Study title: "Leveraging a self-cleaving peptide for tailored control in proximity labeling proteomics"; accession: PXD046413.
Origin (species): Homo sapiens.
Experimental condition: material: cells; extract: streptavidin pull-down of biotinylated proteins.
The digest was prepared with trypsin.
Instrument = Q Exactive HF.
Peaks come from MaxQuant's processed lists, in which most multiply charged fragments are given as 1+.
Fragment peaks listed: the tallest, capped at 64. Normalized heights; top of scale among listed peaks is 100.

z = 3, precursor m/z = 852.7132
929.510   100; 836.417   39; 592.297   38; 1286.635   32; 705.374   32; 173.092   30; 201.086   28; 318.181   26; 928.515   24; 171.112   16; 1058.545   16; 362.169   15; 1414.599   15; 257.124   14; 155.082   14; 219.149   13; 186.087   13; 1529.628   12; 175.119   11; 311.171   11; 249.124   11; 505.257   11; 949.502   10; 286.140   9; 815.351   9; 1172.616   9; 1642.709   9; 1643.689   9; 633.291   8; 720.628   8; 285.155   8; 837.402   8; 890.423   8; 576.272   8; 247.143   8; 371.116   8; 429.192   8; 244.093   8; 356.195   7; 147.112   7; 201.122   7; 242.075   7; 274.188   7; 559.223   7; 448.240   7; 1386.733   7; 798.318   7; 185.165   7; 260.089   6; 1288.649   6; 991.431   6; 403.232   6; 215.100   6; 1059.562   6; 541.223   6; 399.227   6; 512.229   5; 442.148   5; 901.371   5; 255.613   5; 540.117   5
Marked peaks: y1 = 147.112, y4 = 448.240, y5 = 505.257, y6 = 592.297, y7 = 705.374, y8 = 836.417, y9 = 949.502, y13 = 1414.599, y14 = 1529.628, y15 = 1642.709, b2 = 201.086, b9 = 815.351, y2-17 = 201.122, b6-18 = 541.223, b9-17 = 798.318, a2 = 173.092, int(GSD-18) = 242.075, int(DGA) = 244.093, int(ANA) = 257.124, int(GSD) = 260.089, int(VAN) = 285.155, int(DVA) = 286.140, int(VANA) = 356.195
Peptide: AEGSDVANAVLDGADC[+119.0041]IMLSGETAK
How sure: 40%
Measured neutral mass: 2555.118 Da